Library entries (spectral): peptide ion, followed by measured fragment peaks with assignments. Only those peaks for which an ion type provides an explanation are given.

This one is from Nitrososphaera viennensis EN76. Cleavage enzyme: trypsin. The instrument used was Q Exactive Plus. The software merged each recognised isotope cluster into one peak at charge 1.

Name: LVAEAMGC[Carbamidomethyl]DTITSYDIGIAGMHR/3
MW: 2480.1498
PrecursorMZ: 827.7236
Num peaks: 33
171.113 7 int. VA
173.093 9 int. AE-CO
175.119 15 y1
185.165 86 a2
201.087 23 int. AE
213.160 59 b2
272.124 38 int. AEA
284.196 18 b3
300.155 5 int. VAE
312.180 9 y2
366.130 3 int. SYD
371.193 5 y7^2
413.240 6 b4
434.134 10 int. GC[Carbamidomethyl]DT
464.128 7 int. MGC[Carbamidomethyl]D
467.177 8 int. TSYD
484.277 8 b5
500.239 27 y4
571.277 51 y5
684.361 14 y6
741.381 73 y7
854.466 35 y8
969.495 41 y9
1048.445 4 b10
1132.555 26 y10
1134.999 5 y21^2
1219.589 47 y11
1320.640 100 y12
1433.722 16 y13
1534.765 5 y14
1866.855 14 y17
1997.890 8 y18
2068.919 3 y19
Estimated confidence: firm

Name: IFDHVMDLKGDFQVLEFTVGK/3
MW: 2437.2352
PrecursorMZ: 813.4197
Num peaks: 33
186.124 26 y2-H2O
204.134 100 y2
209.139 5 int. HV-CO
225.099 9 int. DH-CO
233.165 38 a2
237.135 4 int. HV
242.186 6 int. LK
253.093 26 int. DH
261.159 6 b2
276.136 13 int. FQ
303.202 37 y3
346.144 5 int. VMD
352.163 17 int. DHV
360.156 7 int. MDL
404.250 21 y4
485.251 29 a4
513.244 34 b4
551.316 30 y5
584.320 10 y10^2
612.319 46 b5
636.312 4 b11^2
680.358 24 y6
743.354 7 b6
790.939 5 y14^2
793.446 51 y7
823.399 7 b14^2
858.379 70 b7
892.513 48 y8
913.969 5 y16^2
971.467 40 b8
1020.573 5 y9
1339.690 50 y12
2438.248 18 p
Estimated confidence: firm